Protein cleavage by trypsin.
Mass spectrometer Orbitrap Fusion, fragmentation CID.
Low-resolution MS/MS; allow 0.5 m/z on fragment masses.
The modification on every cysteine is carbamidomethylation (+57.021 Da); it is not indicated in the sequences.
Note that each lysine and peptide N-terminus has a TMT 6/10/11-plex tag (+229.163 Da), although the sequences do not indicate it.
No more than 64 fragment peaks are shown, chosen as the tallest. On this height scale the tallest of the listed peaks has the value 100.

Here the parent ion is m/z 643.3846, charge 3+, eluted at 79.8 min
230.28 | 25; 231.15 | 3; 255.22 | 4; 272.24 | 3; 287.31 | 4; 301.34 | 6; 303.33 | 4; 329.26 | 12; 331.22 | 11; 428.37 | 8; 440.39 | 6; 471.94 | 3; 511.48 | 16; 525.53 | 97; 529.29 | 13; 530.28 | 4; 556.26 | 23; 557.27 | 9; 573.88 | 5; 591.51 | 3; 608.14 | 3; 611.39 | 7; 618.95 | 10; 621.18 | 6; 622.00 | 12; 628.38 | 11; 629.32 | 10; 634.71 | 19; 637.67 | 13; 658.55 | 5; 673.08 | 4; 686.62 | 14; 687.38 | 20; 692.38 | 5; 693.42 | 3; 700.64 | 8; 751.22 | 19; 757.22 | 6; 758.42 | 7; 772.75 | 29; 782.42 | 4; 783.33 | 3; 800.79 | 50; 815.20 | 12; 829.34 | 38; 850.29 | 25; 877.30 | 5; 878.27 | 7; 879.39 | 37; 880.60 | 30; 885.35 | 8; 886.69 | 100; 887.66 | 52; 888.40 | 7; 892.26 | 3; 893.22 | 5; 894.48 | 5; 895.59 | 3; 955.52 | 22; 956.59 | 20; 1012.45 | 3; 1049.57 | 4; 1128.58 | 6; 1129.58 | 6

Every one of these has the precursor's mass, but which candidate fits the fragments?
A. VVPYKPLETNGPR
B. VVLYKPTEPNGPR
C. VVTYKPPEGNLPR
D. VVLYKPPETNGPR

Option C.

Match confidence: confident, 99%
Assignments:
525.53 → b_5 2+
800.79 → y_12 2+
829.34 → b_11 2+
879.39 → y_8
772.75 → b_10 2+
556.26 → y_5
687.38 → b_8 2+
751.22 → y_11 2+
637.67 → parent-H2O 3+
529.29 → b_3
329.26 → b_1
618.95 → y_9 2+
557.27 → y_5 iso1
700.64 → y_10 2+
428.37 → b_2
440.39 → y_8 2+
301.34 → a_1
573.88 → b_6 2+
692.38 → b_4
530.28 → b_3 iso1
1049.57 → b_5
782.42 → y_7
272.24 → y_2